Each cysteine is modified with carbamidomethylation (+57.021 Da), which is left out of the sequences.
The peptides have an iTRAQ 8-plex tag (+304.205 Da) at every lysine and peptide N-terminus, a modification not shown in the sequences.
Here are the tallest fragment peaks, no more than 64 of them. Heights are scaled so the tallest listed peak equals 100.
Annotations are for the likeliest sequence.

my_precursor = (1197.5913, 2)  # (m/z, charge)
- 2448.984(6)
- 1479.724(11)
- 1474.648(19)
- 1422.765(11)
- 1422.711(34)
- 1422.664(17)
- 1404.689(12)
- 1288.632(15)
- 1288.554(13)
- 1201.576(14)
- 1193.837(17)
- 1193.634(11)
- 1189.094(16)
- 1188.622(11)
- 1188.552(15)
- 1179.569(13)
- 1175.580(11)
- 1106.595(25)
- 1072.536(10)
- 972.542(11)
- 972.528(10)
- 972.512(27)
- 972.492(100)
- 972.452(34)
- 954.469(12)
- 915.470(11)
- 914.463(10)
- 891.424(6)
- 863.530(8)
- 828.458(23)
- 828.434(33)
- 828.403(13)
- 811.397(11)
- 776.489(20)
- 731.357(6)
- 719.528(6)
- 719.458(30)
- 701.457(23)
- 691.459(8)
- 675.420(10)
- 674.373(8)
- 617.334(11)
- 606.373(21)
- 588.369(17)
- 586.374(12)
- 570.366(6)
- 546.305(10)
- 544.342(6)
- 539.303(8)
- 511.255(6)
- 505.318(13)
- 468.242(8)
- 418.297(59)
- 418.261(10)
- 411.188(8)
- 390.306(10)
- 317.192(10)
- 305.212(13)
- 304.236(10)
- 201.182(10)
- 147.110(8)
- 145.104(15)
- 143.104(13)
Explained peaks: 972.492 is y12 | 418.297 is b1 | 1422.711 is b13 | 828.434 is y10 | 719.458 is b4 | 1106.595 is b9 | 701.457 is b4-H2O | 606.373 is b3 | 776.489 is b5 | 1474.648 is y18 | 588.369 is b3-H2O | 1189.094 is precursor-NH3^2 | 1201.576 is y15 | 305.212 is cleaved tag | 954.469 is y12-H2O | 1404.689 is b13-H2O | 617.334 is y7 | 915.470 is y11 | 1193.634 is b10 | 811.397 is y10-NH3 | 1479.724 is b14 | 317.192 is y3 | 390.306 is a1 | 546.305 is y6 | 863.530 is b6
Rank 1: LSTLGSGGESGGDGSPGGAGATAAR [0.99]
PTMs: only the fixed ones | Calculated mass: 2393.1726 Da | Precursor mass error: -1.9 ppm | Backbone bonds with an ion: 14 of 24 | Protein: Membrane-associated progesterone receptor component 2 (Pgrmc2, Q80UU9) | Protein positions: 10-34 | Observed mass: 2393.168 Da | Residues whose order the peaks leave open: S2-T3, G8-E9, G11-D13, P16-G18, G20-T22, A23-R25

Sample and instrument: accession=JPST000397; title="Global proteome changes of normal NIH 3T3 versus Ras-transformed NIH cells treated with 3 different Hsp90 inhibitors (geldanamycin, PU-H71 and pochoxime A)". The origin of the sample is Mus musculus. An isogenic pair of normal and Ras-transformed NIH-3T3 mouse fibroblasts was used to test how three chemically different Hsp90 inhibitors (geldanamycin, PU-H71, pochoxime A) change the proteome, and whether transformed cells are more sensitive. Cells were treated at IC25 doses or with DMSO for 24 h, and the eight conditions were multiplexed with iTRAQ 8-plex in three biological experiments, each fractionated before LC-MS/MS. Conditions of this sample: material: cultured fibroblast cells; time: 24 h treatment; medium: DMEM with 10% fetal bovine serum; mixed in run: normal NIH-3T3 and Ras-transformed NIH-3T3 cells treated with vehicle (DMSO), geldanamycin, PU-H71 or pochoxime A. Protease for the digest: trypsin. The data come from TripleTOF 5600.